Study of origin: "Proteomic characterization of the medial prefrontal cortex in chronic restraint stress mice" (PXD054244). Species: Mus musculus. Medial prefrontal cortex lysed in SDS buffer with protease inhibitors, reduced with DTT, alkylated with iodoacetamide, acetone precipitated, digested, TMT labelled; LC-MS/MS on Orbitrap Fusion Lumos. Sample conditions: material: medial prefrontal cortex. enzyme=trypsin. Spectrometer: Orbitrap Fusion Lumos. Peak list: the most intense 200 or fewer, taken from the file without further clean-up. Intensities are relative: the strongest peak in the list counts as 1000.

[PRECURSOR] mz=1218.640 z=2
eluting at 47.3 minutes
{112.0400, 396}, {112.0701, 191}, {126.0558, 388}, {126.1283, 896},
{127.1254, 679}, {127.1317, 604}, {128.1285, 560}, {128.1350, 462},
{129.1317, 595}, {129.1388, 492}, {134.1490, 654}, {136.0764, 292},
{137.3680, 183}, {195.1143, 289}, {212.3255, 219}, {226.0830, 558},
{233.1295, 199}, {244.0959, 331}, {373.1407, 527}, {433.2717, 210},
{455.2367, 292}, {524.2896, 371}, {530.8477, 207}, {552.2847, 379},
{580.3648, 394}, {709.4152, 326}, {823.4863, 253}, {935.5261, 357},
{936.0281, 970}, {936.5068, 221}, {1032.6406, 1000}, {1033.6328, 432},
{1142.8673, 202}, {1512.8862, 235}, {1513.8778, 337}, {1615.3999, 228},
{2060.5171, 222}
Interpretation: (ac)-SNEPPPPYPGGPTAPLLEEK(tmtpro) (fairly confident)
Modifications: acetylation on the N-terminus and a TMTpro tag on K20; Elemental formula: C105[13C]7H171N23[15N]2O35; Calculated mass: 2435.2545 Da; Cleavages seen: 7 of 19; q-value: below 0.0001; Protein's organism: Mus musculus; Neutral mass: 2435.265 Da
Peak annotations:
mz,ion
580.3648,y2+
709.4152,y3+
1032.6406,y6+
1512.8862,y12+
935.5261,y15++
244.0959,b2+
373.1407,b3+
226.0830,b2-H2O+
195.1143,internal-PP
455.2367,internal-PPPY
136.0764,imm. Y
126.1283,reporter
127.1254,reporter
127.1317,reporter
128.1285,reporter
128.1350,reporter
129.1317,reporter
129.1388,reporter
134.1490,reporter
1513.8778,y12+ 13C